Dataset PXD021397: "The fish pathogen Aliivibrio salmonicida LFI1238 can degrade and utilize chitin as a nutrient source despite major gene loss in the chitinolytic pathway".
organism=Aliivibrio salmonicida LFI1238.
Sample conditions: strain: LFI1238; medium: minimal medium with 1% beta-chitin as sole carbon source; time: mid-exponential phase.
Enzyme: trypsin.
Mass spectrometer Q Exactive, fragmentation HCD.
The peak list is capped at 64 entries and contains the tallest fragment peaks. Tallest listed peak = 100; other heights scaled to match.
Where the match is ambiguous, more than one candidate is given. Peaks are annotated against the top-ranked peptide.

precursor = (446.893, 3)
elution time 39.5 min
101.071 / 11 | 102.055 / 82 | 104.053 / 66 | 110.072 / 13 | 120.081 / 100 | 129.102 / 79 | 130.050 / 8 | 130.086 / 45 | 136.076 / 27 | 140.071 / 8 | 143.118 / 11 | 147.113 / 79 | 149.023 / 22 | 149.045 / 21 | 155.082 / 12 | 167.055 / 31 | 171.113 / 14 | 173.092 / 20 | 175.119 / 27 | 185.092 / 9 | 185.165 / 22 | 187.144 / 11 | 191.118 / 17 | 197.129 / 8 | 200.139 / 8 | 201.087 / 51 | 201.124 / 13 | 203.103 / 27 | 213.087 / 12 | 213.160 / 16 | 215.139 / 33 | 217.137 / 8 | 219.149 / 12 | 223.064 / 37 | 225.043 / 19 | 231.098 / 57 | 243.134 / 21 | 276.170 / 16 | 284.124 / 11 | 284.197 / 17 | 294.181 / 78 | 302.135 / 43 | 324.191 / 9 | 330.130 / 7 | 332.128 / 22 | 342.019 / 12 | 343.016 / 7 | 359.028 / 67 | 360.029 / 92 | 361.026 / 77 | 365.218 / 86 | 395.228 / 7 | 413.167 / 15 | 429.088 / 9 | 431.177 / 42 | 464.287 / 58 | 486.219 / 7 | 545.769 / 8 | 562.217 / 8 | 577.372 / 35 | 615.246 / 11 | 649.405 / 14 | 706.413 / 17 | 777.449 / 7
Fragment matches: 102.055 -> imm(E), 104.053 -> imm(M), 120.081 -> imm(F), 129.102 -> y1-H2O+, 130.086 -> y1-NH3+, 143.118 -> internal-VA-CO, 147.113 -> y1+, 171.113 -> internal-VA, 173.092 -> internal-EA-CO, 185.165 -> internal-LV-CO, 201.087 -> internal-EA, 203.103 -> a2+, 213.087 -> b2-H2O+, 213.160 -> internal-LV, 215.139 -> internal-EL-CO, 231.098 -> b2+, 243.134 -> internal-EL, 276.170 -> y2-H2O+, 284.124 -> b3-H2O+, 284.197 -> internal-LVA, 294.181 -> y2+, 302.135 -> b3+, 330.130 -> internal-EAE, 332.128 -> internal-AEM, 365.218 -> y3+, 413.167 -> b4-H2O+, 431.177 -> b4+, 464.287 -> y4+, 562.217 -> b5+, 577.372 -> y5+, 615.246 -> b6-H2O+, 706.413 -> y6+, 777.449 -> y7+
Candidate: TEAEMAELVAFK
Probability: 0.99
Chemical formula: C59H95N13O20S | Bond coverage: 10 of 11 | Source protein: Glucose-6-phosphate isomerase (pgi, B6ELK8) | Residues: 451-462 | Observed mass: 1337.657 Da | Order not shown by the fragments: T1-E2